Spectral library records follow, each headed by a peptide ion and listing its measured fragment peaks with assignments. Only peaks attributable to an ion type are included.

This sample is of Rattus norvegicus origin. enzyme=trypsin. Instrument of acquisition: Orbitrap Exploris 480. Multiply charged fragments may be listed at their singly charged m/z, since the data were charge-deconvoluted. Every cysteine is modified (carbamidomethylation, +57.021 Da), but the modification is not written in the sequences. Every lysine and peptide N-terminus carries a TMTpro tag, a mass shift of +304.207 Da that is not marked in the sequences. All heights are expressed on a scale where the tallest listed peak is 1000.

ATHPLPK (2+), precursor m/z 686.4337
    376.249|188 <b1>
    477.298|230 <b2>
    548.371|1000 <y2>
    586.361|210 <a3>
    614.356|233 <b3>
    758.507|365 <y4>
    824.493|83 <b5>
    1371.855|383 <precursor>
Est. probability: 85%